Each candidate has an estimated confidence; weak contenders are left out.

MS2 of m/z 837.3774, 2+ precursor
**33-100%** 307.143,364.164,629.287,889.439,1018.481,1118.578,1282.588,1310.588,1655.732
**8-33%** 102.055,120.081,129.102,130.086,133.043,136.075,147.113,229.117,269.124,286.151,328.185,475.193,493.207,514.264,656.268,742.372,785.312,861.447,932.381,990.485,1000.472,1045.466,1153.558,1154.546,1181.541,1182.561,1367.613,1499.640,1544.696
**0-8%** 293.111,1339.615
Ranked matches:
1. ERVEDLFEYEGC(+57.02)K, very high, 99%
Calculated monoisotopic mass: 1672.7403 Da; Intensity explained: 87%; Bonds covered: 11 of 12; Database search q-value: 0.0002; Residues whose order the peaks leave open: V3-E4
Peak labels: 102.055 is a1; 120.081 is F immonium; 129.102 is y1-H2O; 130.086 is y1-NH3; 133.043 is C(cam) immonium; 136.075 is Y immonium; 147.113 is y1; 229.117 is internal-VE; 269.124 is b2-NH3; 286.151 is b2; 293.111 is internal-EY; 307.143 is y2; 364.164 is y3; 475.193 is y4-H2O; 493.207 is y4; 514.264 is b4; 629.287 is b5; 656.268 is y5; 742.372 is b6; 785.312 is y6; 861.447 is a7; 889.439 is b7; 932.381 is y7; 990.485 is a8; 1000.472 is b8-H2O; 1018.481 is b8; 1045.466 is y8; 1153.558 is a9; 1181.541 is b9; 1282.588 is a10; 1310.588 is b10; 1339.615 is a11; 1367.613 is b11; 1544.696 is y12

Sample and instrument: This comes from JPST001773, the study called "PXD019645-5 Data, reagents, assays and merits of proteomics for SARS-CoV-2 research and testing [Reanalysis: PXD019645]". Proteins were subjected to digestion with trypsin. MS/MS acquired on Orbitrap Fusion Lumos.